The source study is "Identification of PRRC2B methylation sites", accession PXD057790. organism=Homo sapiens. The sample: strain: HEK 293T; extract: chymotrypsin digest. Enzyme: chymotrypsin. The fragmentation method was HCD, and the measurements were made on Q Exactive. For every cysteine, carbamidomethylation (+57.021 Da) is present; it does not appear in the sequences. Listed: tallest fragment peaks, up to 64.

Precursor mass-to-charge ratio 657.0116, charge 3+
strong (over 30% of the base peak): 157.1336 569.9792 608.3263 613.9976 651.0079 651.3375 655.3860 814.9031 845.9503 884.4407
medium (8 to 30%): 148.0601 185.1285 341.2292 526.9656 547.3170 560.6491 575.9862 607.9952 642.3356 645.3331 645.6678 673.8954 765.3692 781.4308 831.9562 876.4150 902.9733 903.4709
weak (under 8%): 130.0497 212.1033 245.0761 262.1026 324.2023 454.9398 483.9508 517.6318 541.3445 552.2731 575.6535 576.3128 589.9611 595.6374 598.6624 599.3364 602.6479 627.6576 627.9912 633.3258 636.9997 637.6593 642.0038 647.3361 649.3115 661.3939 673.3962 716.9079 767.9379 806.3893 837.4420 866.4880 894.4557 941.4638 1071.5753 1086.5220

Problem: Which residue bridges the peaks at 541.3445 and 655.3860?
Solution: The gap comes to 114.0415. The residue that fits is asparagine (N), residue mass 114.0429.

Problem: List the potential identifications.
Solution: AIRVTNPNARLRSEENE
Estimated confidence: 0.99
Could also be: none

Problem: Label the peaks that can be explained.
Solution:
parent-17^3	651.3375
y15-17^2	884.4407
y14^2	814.9031
parent-18^3	651.0079
b15-17^2	845.9503
b6	655.3860
a2	157.1336
y13^2	765.3692
b16-17^2 M+1	903.4709
b14-17^2	781.4308
b16-17^2	902.9733
y7	876.4150
y1	148.0601
b2	185.1285
b3	341.2292
b10^2	547.3170
b12-17^2 M+1	673.8954
y15^3	595.6374
y2-17	245.0761
y2	262.1026
b3-17	324.2023
b12-17^2	673.3962
b13-17^2	716.9079
y11-17^2	649.3115
y9^2	552.2731
b5	541.3445
b8	866.4880
y14-17^2	806.3893
y1-18	130.0497
y9-17	1086.5220
internal NP	212.1033